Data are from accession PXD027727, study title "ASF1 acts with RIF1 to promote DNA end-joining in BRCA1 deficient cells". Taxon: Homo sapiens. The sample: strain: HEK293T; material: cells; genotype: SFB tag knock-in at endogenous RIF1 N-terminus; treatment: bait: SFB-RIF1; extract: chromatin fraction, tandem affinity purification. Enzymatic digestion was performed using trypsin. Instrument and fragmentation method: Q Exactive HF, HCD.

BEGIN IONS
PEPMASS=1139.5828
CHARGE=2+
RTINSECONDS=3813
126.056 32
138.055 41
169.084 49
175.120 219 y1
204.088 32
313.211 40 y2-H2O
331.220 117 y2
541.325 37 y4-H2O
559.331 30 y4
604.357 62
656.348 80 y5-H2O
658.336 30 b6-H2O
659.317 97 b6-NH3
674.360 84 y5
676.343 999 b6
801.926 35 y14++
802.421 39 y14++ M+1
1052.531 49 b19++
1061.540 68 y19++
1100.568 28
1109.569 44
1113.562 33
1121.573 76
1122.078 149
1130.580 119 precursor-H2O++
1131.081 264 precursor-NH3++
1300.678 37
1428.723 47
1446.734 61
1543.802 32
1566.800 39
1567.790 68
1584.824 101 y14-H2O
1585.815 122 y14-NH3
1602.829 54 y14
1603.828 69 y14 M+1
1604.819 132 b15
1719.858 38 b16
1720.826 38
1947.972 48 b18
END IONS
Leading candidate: RVSFADPIYQAGLADDIDRR, 90%
Formula: C99H156N30O32
Backbone bonds with an ion: 6 of 19
Species: Homo sapiens